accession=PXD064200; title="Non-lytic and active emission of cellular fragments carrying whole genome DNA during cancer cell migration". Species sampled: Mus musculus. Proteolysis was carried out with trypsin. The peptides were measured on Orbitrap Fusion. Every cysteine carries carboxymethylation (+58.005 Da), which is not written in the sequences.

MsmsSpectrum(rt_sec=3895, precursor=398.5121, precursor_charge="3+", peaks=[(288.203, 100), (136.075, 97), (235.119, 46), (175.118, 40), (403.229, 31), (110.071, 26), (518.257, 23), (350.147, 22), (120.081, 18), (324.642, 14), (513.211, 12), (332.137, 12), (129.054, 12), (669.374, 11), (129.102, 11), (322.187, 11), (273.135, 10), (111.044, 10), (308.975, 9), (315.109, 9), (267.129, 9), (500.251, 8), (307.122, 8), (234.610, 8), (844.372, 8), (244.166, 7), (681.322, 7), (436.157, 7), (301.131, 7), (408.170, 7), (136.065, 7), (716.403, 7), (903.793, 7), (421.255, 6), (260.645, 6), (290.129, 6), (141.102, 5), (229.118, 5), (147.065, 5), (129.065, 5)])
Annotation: y1 +R at 175.118, y2 +L at 288.203, y3 +D at 403.229, y4 +D at 518.257, y5 +Y at 681.322, y6 +Y at 844.372, b3 +DPH at 350.147, b4 +Y at 513.211, y4-H2O at 500.251, b3-H2O at 332.137, int(DL) at 229.118, int(PH) at 235.119, int(HY-CO) at 273.135, int(HY) at 301.131, imm H at 110.071, imm Y at 136.075
Interpretation: DPHYYDDLR, very strong, 99%
Mods: none; Calculated mass: 1192.5149 Da; Mass error: -0.4 ppm; Explained intensity: 69%; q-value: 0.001; Order not fixed by the main ion series: D1-H3